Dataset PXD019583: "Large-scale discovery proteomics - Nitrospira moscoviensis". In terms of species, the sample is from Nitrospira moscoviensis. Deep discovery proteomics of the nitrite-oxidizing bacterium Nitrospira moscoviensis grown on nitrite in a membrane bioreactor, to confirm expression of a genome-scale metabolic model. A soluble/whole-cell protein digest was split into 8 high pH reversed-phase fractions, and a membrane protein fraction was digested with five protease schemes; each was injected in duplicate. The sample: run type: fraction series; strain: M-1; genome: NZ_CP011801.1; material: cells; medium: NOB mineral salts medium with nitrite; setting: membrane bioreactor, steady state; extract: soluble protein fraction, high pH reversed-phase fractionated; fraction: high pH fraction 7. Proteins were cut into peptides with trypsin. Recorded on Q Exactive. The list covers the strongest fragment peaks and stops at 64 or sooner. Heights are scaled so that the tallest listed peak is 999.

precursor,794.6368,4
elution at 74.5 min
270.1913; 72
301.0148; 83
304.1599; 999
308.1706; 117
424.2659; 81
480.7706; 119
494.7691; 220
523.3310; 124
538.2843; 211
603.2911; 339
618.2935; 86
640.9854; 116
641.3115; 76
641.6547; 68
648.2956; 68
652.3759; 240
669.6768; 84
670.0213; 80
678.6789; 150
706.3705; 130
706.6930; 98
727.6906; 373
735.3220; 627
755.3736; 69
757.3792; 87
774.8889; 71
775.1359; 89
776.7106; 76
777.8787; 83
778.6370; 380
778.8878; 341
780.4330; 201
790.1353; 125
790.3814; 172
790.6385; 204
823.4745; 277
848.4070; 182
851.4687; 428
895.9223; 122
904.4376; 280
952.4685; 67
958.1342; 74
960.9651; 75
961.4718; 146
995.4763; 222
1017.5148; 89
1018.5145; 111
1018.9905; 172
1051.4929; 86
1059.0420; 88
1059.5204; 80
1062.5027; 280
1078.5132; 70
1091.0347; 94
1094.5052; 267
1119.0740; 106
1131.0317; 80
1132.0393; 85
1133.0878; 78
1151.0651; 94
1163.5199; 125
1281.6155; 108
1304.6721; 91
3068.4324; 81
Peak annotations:
304.1599: y2
648.2956: y5
735.3220: y6
848.4070: y7
995.4763: y8
1094.5052: y18²⁺
270.1913: b2
424.2659: b4
523.3310: b5
652.3759: b6
780.4330: b7
851.4687: b8
494.7691: b9²⁺
538.2843: b10²⁺
618.2935: b11²⁺
904.4376: b16²⁺
603.2911: b16³⁺
960.9651: b17²⁺
640.9854: b17³⁺
1017.5148: b18²⁺
678.6789: b18³⁺
1091.0347: b19²⁺
727.6906: b19³⁺
776.7106: b20³⁺
958.1342: b25³⁺
1078.5132: y9-CH4SO
1304.6721: y11-CH4SO
1062.5027: y18-CH4SO²⁺
895.9223: b16-NH3²⁺
952.4685: b17-NH3²⁺
823.4745: a8
778.6370: precursor-CH4SO⁴⁺
790.1353: precursor-H2O⁴⁺
790.3814: precursor-NH3⁴⁺
778.8878: precursor-CH4SO⁴⁺ 13C
790.6385: precursor-NH3⁴⁺ 13C
961.4718: b17²⁺ 13C
Suggested sequence: RLPGVEQAHSC[+57.0215]FGRPDIIM[+15.9949]FISTQDER (very high)
Mods: carbamidomethylation on C11 and oxidation on M19; Elemental formula: C136H215N41O43S2; Monoisotopic mass: 3174.5339 Da; Error: -5.0 ppm; Explained intensity: 76%; Cleavages seen: 17 of 26; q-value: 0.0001; Source protein: Putative Regulator protein, AsnC family (NITMOv2_2239, A0A0K2GCH1); Taxon: Nitrospira moscoviensis; Neutral mass: 3174.518 Da